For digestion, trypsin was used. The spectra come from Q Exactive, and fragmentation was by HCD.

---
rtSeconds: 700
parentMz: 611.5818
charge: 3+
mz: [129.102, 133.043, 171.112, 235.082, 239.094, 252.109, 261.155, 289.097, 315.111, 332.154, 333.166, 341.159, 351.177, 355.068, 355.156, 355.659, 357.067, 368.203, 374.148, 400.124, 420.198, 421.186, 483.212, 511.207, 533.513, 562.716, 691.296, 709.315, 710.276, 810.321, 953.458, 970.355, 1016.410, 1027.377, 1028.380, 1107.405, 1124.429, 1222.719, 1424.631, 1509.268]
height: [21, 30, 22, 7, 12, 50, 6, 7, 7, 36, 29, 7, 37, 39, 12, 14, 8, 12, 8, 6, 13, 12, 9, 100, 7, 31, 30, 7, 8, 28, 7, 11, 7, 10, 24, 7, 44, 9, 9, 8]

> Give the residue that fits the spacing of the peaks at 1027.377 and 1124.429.
The gap amounts to 97.052; the matching residue is proline (P) at residue mass 97.053.

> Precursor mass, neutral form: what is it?
Taking the proton mass 1.00728 off the m/z and then multiplying by 3 gives 1831.724 Da.

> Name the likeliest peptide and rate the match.
- HNVC[+57.0215]PTPGC[+57.0215]TC[+57.0215]QC[+57.0215]NK | secure

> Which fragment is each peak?
  129.102 y1-18
  133.043 imm(C(cam))
  235.082 b2-17
  252.109 b2
  261.155 y2
  289.097 int C[+57.0215]Q
  315.111 int PGC[+57.0215]
  333.166 b3-18
  351.177 b3
  355.156 b6^2
  374.148 int NVC[+57.0215]
  421.186 y3
  483.212 a4
  511.207 b4
  562.716 y9^2
  691.296 b6-18
  709.315 b6
  810.321 y6
  970.355 y7
  1027.377 y8
  1107.405 y9-17
  1124.429 y9

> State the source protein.
SEH-associated protein 4 (SEA4, P38164), residues 1024 to 1038.

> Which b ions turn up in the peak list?
b2, b3, b4 and b6.

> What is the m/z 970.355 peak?
That peak, m/z 970.355, is y7: the last 7 residues (CTCQCNK), charge 1+.